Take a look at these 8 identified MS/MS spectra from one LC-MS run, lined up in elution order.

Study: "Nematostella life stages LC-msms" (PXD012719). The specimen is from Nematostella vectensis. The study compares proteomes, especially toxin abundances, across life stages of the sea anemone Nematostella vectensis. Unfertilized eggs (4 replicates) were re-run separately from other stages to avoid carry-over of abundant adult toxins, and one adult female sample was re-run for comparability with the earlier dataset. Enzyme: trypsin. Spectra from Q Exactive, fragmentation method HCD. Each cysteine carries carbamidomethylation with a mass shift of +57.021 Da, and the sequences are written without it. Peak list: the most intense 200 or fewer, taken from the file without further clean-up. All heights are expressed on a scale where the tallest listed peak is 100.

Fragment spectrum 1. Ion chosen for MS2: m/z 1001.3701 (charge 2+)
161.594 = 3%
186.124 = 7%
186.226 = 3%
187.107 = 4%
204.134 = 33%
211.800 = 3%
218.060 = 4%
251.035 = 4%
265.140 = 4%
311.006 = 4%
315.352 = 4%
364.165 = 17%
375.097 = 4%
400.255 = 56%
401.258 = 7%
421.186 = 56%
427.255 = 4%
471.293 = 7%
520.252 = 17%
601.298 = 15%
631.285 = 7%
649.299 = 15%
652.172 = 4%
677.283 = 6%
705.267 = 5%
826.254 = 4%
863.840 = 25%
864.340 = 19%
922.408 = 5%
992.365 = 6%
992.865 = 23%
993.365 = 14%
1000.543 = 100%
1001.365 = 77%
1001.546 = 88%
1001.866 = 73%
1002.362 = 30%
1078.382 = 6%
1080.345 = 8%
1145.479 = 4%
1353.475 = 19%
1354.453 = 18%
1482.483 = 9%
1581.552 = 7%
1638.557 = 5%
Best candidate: CDGSNDCRDGTDEVGCGK (90%)
Modifications: only the fixed ones | Bond coverage: 8 of 17 | Species: Nematostella vectensis
Fragment assignments: 186.12 = y2-H2O; 187.11 = y2-NH3; 204.13 = y2; 218.06 = int. GC; 364.17 = y3; 421.19 = y4; 520.25 = y5; 631.29 = y6-H2O; 649.30 = y6; 677.28 = y12^2+; 863.84 = y16^2+; 864.34 = y16^2+ isotope; 992.37 = precursor-H2O^2+; 992.87 = precursor-NH3^2+; 993.37 = precursor-NH3^2+ isotope; 1001.37 = precursor^2+; 1001.87 = precursor^2+ isotope; 1002.36 = precursor^2+ 2nd isotope; 1080.35 = b9; 1482.48 = b13; 1581.55 = b14

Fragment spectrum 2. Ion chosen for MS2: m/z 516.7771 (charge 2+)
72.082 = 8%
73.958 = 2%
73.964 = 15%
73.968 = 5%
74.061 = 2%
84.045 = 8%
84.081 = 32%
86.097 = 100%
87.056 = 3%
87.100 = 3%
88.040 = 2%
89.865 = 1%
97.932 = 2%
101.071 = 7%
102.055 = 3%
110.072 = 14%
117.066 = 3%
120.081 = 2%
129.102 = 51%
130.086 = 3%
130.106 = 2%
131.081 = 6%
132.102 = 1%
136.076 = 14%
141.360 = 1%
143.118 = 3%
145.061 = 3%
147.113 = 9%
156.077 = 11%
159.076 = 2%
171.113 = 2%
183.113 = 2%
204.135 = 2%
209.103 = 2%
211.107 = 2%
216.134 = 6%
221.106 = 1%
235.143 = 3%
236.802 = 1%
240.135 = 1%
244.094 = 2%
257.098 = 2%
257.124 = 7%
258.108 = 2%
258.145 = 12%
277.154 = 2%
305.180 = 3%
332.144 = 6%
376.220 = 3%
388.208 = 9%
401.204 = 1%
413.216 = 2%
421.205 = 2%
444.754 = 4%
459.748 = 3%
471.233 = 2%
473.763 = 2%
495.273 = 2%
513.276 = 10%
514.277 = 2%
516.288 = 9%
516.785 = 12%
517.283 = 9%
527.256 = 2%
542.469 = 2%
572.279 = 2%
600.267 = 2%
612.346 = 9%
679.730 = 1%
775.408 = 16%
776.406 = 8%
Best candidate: SGIYVHATGK (99%)
Modifications: none | Bond coverage: 8 of 9
Fragment assignments: 72.08 = V immonium; 74.06 = T immonium; 84.08 = K-NH3 immonium; 86.10 = L/I immonium; 87.10 = L/I immonium isotope; 110.07 = H immonium; 117.07 = a2; 129.10 = y1-H2O; 130.09 = y1-NH3; 130.11 = y1-H2O isotope; 131.08 = int. TG-CO; 136.08 = Y immonium; 143.12 = int. GI-CO; 145.06 = b2; 147.11 = y1; 159.08 = int. TG; 171.11 = int. GI; 204.14 = y2; 209.10 = int. HA; 240.14 = b3-H2O; 258.15 = b3; 277.15 = int. IY; 305.18 = y3; 376.22 = y4; 388.21 = y7^2+; 421.21 = b4; 444.75 = y8^2+; 471.23 = int. YVHA; 495.27 = y5-H2O; 513.28 = y5; 514.28 = y5 isotope; 612.35 = y6; 775.41 = y7; 776.41 = y7 isotope

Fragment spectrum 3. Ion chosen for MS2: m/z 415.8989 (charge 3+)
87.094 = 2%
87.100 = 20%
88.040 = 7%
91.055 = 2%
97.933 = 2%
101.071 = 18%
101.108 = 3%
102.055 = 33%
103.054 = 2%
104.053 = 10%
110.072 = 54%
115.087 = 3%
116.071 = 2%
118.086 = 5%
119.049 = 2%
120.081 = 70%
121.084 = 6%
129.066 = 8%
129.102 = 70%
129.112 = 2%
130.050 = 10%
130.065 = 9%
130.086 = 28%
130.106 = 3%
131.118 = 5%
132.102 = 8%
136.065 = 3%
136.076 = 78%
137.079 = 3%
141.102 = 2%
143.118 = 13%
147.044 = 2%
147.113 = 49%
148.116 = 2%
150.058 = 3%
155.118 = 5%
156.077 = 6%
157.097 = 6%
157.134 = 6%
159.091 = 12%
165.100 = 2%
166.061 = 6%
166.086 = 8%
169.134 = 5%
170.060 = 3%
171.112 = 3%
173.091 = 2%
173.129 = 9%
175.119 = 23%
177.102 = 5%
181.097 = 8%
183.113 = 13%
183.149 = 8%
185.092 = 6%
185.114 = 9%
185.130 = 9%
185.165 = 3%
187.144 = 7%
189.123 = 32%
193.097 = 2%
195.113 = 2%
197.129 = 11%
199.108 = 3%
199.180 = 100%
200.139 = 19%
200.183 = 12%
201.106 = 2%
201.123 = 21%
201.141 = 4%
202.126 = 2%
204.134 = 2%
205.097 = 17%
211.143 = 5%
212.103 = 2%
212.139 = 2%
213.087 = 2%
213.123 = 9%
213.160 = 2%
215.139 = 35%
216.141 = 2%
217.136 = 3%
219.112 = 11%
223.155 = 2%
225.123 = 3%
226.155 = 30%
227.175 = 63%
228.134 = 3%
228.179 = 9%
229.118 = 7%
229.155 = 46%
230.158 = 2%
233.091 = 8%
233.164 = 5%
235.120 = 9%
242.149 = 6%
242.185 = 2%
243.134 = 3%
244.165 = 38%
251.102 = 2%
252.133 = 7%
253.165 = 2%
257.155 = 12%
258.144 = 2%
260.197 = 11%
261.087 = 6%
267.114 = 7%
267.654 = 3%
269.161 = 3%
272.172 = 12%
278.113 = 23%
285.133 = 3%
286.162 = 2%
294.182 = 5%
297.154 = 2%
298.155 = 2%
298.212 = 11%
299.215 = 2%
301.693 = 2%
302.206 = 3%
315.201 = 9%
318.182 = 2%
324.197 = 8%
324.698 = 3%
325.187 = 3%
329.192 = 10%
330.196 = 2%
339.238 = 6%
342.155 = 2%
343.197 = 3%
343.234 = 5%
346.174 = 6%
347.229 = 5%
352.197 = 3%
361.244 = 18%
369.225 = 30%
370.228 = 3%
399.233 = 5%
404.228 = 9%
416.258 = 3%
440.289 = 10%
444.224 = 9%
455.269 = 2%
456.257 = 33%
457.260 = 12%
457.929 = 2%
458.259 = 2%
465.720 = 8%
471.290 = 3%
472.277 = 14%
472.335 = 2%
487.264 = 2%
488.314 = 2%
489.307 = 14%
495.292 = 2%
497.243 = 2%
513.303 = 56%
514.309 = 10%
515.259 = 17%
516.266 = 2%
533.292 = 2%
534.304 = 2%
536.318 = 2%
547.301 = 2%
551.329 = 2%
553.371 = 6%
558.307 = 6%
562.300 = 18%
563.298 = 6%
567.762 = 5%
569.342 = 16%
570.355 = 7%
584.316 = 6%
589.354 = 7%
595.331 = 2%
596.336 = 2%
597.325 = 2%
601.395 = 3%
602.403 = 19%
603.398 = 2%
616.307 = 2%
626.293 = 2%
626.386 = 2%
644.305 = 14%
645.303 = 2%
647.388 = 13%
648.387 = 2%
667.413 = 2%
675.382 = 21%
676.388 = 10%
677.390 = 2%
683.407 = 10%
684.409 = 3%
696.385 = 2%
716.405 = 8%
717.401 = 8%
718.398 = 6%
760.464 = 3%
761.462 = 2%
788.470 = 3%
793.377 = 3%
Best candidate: KWEAELQTLK (90%)
Modifications: none | Bond coverage: 7 of 9 | Species: Nematostella vectensis
Fragment assignments: 101.07 = Q immonium; 101.11 = a1; 102.06 = E immonium; 129.10 = y1-H2O; 130.09 = y1-NH3; 147.11 = y1; 148.12 = y1 isotope; 159.09 = W immonium; 242.19 = y2-H2O; 260.20 = y2; 298.16 = b2-NH3; 301.69 = y5^2+; 343.23 = y3-H2O; 361.24 = y3; 444.22 = b3; 471.29 = y4-H2O; 472.28 = y4-NH3; 487.26 = a4; 489.31 = y4; 497.24 = b4-H2O; 515.26 = b4; 516.27 = b4 isotope; 616.31 = a5; 626.29 = b5-H2O; 644.31 = b5; 645.30 = b5 isotope

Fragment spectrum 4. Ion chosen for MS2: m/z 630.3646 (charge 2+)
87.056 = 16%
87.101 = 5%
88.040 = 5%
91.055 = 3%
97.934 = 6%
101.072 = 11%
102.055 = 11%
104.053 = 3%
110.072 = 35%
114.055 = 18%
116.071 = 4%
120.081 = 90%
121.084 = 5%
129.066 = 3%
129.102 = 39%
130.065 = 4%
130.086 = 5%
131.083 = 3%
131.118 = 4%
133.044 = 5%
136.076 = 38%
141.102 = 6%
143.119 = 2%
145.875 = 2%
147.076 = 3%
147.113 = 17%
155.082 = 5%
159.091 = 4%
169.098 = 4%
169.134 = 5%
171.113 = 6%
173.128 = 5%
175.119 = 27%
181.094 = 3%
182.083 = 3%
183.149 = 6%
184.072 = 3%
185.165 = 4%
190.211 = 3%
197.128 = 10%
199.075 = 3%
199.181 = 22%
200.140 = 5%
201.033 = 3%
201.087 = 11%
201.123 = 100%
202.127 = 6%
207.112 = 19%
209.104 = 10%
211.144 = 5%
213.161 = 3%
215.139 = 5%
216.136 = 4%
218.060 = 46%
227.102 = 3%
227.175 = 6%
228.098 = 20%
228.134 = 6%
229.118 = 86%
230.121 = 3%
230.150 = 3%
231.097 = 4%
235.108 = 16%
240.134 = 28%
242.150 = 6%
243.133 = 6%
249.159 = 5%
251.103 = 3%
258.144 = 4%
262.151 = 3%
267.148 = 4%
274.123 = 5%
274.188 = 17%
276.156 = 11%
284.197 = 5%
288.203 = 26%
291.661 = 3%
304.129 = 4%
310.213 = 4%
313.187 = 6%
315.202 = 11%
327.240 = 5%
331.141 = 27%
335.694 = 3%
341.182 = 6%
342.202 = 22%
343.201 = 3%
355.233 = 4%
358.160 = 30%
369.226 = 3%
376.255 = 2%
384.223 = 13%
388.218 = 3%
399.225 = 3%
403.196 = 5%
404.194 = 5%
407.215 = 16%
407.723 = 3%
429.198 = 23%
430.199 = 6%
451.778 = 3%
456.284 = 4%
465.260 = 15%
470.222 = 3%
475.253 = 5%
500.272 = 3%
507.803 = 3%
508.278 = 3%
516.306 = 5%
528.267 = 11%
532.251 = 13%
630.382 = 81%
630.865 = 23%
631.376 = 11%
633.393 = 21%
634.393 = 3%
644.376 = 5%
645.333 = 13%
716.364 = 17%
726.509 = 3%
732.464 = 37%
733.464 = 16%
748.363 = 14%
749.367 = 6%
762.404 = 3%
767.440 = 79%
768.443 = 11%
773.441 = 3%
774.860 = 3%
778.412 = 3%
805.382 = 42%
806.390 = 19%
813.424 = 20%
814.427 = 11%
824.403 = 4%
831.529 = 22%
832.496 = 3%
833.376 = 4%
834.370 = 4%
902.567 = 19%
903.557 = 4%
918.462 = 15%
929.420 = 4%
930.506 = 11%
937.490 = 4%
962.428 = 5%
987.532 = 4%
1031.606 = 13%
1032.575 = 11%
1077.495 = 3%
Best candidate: DIEAVVGSLTKK (99%)
Modifications: none | Bond coverage: 7 of 11 | Species: Nematostella vectensis
Fragment assignments: 88.04 = a1; 102.06 = E immonium; 129.10 = y1-H2O; 130.09 = y1-NH3; 147.11 = y1; 201.12 = a2; 202.13 = a2 isotope; 229.12 = b2; 230.12 = b2 isotope; 240.13 = int. GSL-H2O; 258.14 = int. GSL; 358.16 = b3; 376.26 = y3; 399.23 = int. EAVV; 429.20 = b4; 430.20 = b4 isotope; 500.27 = a5; 516.31 = y10^2+; 528.27 = b5; 633.39 = y6; 634.39 = y6 isotope; 732.46 = y7; 733.46 = y7 isotope; 831.53 = y8; 902.57 = y9; 1031.61 = y10

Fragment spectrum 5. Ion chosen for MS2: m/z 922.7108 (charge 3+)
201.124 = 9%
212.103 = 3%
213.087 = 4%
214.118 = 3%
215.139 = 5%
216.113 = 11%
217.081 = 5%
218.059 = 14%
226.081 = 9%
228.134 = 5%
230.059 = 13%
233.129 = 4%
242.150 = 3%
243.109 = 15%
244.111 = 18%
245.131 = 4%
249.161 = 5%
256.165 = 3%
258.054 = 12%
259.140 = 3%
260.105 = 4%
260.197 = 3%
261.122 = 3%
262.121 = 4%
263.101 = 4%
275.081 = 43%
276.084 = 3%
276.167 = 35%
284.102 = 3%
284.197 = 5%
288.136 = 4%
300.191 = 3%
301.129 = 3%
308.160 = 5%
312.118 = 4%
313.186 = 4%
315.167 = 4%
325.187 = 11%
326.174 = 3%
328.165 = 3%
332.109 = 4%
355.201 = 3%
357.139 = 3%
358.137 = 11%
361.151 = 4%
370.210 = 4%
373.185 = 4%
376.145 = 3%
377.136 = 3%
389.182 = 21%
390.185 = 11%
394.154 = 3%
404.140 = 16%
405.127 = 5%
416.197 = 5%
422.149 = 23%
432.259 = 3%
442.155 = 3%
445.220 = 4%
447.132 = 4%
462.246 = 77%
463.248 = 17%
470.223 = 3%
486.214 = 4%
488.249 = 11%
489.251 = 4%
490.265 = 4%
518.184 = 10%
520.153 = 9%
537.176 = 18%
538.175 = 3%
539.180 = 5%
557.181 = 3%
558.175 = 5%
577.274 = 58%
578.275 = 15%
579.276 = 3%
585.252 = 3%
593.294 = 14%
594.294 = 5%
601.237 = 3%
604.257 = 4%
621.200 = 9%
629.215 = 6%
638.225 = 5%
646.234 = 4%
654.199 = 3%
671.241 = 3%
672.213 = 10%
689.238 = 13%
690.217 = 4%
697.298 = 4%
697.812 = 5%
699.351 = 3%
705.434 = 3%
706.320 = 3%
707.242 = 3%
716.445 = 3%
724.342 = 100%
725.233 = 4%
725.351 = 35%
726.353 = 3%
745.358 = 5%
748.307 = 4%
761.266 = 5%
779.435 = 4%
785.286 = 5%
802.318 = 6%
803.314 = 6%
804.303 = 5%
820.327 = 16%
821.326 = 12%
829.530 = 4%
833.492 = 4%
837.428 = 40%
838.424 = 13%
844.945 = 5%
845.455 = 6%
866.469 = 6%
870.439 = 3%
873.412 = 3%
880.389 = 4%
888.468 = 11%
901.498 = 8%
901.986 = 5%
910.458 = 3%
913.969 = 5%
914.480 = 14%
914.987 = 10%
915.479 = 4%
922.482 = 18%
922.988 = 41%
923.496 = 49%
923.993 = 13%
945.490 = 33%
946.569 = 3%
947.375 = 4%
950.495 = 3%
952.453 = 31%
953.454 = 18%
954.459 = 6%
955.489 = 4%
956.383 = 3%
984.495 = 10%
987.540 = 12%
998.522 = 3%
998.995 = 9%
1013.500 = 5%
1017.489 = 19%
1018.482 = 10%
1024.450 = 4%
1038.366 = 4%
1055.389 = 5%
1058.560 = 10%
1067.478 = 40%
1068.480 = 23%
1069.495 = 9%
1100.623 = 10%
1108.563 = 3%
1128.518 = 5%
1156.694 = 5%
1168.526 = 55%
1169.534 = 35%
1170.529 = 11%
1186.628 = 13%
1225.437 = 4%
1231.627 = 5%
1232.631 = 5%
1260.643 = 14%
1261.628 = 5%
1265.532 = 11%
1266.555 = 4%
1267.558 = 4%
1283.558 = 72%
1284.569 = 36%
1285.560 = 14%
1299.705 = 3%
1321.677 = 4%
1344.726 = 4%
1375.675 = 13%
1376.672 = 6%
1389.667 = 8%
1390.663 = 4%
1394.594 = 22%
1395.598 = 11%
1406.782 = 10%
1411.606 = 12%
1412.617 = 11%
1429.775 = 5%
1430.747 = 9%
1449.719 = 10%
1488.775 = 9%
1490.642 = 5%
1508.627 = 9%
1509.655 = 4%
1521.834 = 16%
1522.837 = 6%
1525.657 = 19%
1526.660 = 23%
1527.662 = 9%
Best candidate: CNFDTSLCGWNQDTDDIFDWTR (99%)
Modifications: only the fixed ones | Bond coverage: 16 of 21 | Species: Nematostella vectensis
Fragment assignments: 201.12 = int. SL; 217.08 = int. DT; 218.06 = int. CG; 243.11 = int. NQ; 258.05 = b2-NH3; 259.14 = y2-NH3; 262.12 = int. NF; 263.10 = int. FD; 275.08 = b2; 276.08 = b2 isotope; 276.17 = y2; 288.14 = int. WT; 301.13 = int. WN; 332.11 = int. DTD; 358.14 = int. NQD; 394.15 = a3; 404.14 = b3-H2O; 405.13 = b3-NH3; 422.15 = b3; 445.22 = y3-NH3; 462.25 = y3; 463.25 = y3 isotope; 518.18 = int. CGWN; 520.15 = b4-NH3; 537.18 = b4; 538.18 = b4 isotope; 577.27 = y4; 578.28 = y4 isotope; 579.28 = y4 2nd isotope; 621.20 = b5-NH3; 638.23 = b5; 697.30 = y11-H2O^2+; 707.24 = b6-H2O; 724.34 = y5; 725.35 = y5 isotope; 726.35 = y5 2nd isotope; 820.33 = b7-H2O; 821.33 = b7-H2O isotope; 837.43 = y6; 952.45 = y7; 953.45 = y7 isotope; 954.46 = y7 2nd isotope; 956.38 = y15-NH3^2+; 1038.37 = b9-NH3; 1055.39 = b9; 1067.48 = y8; 1068.48 = y8 isotope; 1168.53 = y9; 1169.53 = y9 isotope; 1170.53 = y9 2nd isotope; 1283.56 = y10; 1284.57 = y10 isotope; 1394.59 = y11-NH3; 1395.60 = y11-NH3 isotope; 1411.61 = y11; 1412.62 = y11 isotope; 1508.63 = y12-NH3; 1525.66 = y12; 1526.66 = y12 isotope; 1527.66 = y12 2nd isotope

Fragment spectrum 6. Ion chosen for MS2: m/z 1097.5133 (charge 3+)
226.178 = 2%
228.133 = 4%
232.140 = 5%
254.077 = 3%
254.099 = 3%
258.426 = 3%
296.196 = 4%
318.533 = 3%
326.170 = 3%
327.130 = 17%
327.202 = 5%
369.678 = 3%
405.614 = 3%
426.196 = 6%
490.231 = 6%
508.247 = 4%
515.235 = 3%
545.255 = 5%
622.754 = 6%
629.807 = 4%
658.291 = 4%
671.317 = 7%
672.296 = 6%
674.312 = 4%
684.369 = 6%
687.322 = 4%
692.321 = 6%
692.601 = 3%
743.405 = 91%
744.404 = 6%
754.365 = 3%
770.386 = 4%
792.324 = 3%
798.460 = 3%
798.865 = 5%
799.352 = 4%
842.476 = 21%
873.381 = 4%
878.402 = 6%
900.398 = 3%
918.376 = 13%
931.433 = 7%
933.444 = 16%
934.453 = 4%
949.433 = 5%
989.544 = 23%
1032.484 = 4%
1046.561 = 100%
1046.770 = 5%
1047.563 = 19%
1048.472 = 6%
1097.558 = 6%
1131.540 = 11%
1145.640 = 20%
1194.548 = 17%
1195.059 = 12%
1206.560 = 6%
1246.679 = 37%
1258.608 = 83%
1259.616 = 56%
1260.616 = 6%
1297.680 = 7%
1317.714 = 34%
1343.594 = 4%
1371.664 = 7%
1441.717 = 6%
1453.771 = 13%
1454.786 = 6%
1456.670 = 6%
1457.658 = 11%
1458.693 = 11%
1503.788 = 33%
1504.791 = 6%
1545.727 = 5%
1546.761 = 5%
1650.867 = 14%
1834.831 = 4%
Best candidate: DAHSLYCAPNDVITGMSSLPLDYVYFEGR (90%)
Modifications: only the fixed ones | Bond coverage: 13 of 28 | Species: Nematostella vectensis
Fragment assignments: 232.14 = y2; 326.17 = int. PLD; 327.13 = int. PND; 426.20 = int. PNDV; 490.23 = y4-H2O; 508.25 = y4; 622.75 = b11^2+; 629.81 = y10^2+; 671.32 = y5; 672.30 = b12^2+; 687.32 = b6; 770.39 = y6; 798.87 = b15-H2O^2+; 799.35 = b15-NH3^2+; 873.38 = b16^2+; 918.38 = b8; 933.44 = y7; 934.45 = y7 isotope; 1048.47 = y8; 1258.61 = y10; 1259.62 = y10 isotope; 1260.62 = y10 2nd isotope; 1343.59 = b12; 1441.72 = y12-NH3; 1456.67 = b13; 1545.73 = y13; 1834.83 = y16
Likely co-fragmented peptide: SSIQEFWATVGFVPGAELTR/2 at m/z 1098.06, with 545.26 = b5; 692.32 = b6; 743.41 = y7; 842.48 = y8; 878.40 = b7; 989.54 = y9; 1046.56 = y10; 1246.68 = y12; 1317.71 = y13; 1503.79 = y14; 1650.87 = y15

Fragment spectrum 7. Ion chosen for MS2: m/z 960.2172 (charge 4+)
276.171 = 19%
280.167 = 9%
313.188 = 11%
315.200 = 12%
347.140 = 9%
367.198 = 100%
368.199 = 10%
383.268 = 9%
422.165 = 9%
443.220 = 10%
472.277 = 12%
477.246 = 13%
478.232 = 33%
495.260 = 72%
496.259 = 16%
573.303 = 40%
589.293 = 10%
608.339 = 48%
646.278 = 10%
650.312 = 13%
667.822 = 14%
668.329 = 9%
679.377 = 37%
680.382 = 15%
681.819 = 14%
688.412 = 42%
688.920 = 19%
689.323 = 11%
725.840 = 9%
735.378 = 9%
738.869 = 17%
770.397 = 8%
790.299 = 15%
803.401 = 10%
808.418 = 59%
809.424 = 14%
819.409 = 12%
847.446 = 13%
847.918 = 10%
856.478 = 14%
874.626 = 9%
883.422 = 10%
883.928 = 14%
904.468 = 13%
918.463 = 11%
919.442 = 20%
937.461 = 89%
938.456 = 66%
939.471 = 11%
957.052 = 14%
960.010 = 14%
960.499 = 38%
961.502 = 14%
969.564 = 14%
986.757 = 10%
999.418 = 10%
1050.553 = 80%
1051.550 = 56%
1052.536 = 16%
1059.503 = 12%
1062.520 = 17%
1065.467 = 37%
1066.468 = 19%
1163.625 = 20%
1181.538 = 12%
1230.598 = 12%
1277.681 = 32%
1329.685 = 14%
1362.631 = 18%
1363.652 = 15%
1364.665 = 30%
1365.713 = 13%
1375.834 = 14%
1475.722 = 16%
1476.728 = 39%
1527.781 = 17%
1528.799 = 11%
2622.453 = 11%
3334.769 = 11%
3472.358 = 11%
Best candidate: FKPTDCTTNPSLIFAAAQMSEYSNLLEEAIQYGK (90%)
Modifications: only the fixed ones | Bond coverage: 16 of 33 | Species: Nematostella vectensis
Fragment assignments: 276.17 = b2; 313.19 = int. AIQ; 347.14 = int. QMS; 367.20 = y3; 368.20 = y3 isotope; 477.25 = y4-H2O; 478.23 = y4-NH3; 495.26 = y4; 496.26 = y4 isotope; 573.30 = y10-H2O^2+; 589.29 = b5; 608.34 = y5; 679.38 = y6; 680.38 = y6 isotope; 681.82 = b12^2+; 808.42 = y7; 809.42 = y7 isotope; 918.46 = b17^2+; 919.44 = y8-H2O; 937.46 = y8; 1050.55 = y9; 1051.55 = y9 isotope; 1065.47 = b9; 1066.47 = b9 isotope; 1163.63 = y10; 1277.68 = y11; 1362.63 = b12; 1475.72 = b13; 1527.78 = y13

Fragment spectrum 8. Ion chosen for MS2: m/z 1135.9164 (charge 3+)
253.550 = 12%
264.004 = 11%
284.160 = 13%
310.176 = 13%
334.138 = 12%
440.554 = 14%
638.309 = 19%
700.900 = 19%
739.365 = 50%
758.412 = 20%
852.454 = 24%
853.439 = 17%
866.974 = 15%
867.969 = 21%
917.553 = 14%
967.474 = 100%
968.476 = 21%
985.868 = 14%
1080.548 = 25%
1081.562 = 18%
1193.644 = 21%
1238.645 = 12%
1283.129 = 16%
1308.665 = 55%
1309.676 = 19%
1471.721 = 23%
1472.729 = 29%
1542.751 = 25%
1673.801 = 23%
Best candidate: AFDPVSPLLHELTLQAMAYDLLDITNDVYK (90%)
Modifications: none | Bond coverage: 12 of 29 | Species: Nematostella vectensis
Fragment assignments: 284.16 = int. PVS; 310.18 = y2; 334.14 = b3; 638.31 = y5; 739.37 = y6; 758.41 = b14-H2O^2+; 852.45 = y7; 866.97 = b16^2+; 967.47 = y8; 968.48 = y8 isotope; 1080.55 = y9; 1193.64 = y10; 1308.67 = y11; 1309.68 = y11 isotope; 1471.72 = y12; 1472.73 = y12 isotope; 1542.75 = y13; 1673.80 = y14